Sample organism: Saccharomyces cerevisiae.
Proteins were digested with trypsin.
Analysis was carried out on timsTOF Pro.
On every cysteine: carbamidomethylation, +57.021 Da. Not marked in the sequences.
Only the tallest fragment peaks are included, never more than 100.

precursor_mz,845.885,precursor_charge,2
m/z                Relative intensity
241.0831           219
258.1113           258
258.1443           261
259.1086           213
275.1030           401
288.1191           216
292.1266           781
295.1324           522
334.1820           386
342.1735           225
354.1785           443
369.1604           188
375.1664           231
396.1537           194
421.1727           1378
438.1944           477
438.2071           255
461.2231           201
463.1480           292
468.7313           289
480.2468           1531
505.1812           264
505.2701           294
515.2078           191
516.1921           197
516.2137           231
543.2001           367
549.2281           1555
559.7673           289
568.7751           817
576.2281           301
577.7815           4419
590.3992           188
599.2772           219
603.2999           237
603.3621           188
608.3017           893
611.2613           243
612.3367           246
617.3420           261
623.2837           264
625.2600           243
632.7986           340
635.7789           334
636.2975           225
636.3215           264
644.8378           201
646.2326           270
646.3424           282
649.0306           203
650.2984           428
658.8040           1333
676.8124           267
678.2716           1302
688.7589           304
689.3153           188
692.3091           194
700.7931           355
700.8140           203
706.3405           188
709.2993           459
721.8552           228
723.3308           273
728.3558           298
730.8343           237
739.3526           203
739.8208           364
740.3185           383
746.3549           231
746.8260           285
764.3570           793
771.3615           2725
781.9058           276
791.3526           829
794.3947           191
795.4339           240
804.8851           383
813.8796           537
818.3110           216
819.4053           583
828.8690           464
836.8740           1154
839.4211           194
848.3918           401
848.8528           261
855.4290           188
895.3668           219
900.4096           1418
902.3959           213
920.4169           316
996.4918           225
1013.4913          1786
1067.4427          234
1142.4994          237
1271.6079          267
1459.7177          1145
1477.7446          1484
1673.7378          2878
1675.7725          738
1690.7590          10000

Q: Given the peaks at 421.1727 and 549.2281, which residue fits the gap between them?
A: gap=128.0554; residue=glutamine (Q); residue mass=128.0586

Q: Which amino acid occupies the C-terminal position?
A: That is lysine (K).

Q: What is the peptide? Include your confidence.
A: YQEQELEYQSM[+15.9949]VK (prob. 0.99)

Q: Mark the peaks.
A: 1690.7590 prec; 771.3615 y6; 1013.4913 y8; 549.2281 b4; 480.2468 y4; 900.4096 y7; 421.1727 b3; 678.2716 b5; 836.8740 prec-H2O++; 608.3017 y5; 791.3526 b6; 764.3570 y12++; 292.1266 b2; 813.8796 prec-CH4SO++; 275.1030 b2-NH3; 902.3959 b7-H2O; 515.2078 internal QEQE

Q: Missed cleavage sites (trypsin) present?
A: It has none.

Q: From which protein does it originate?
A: Vacuolar ATPase assembly integral membrane protein VPH2 (VPH2, P32341), residues 96 to 108.

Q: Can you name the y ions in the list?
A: y4, y5, y6, y7, y8 and y12.